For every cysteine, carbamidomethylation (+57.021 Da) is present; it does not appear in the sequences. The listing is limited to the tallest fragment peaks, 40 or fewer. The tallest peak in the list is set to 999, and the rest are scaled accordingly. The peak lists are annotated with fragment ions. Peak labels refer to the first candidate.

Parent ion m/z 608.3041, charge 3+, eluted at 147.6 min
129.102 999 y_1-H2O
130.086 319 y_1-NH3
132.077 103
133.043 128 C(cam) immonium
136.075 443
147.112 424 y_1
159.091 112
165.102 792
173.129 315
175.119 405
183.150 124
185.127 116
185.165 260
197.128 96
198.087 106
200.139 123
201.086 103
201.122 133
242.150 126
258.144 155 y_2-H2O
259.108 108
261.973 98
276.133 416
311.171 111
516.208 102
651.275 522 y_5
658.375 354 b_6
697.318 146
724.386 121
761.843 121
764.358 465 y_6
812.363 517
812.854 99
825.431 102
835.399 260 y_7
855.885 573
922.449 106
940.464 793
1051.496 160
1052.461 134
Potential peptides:
1) KISSLEIGCALNCTEK [0.90]
Formula: C75H131N21O27S2
Mass error: -3.3 ppm
Matched intensity: 34%
Source protein: Mitochondrial import inner membrane translocase subunit (TRIADDRAFT_26324, B3S0F2)
Position in protein: 27-42
Precursor neutral mass: 1821.890 Da
Order not fixed by the main ion series: K1-E6, I7-C9, N12-E15

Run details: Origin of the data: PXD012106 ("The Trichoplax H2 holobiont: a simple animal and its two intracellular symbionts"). The sample material stems from Trichoplax sp. H2. Sample conditions: material: whole animals. Digestion: trypsin. Instrument: Q Exactive; fragmentation: HCD.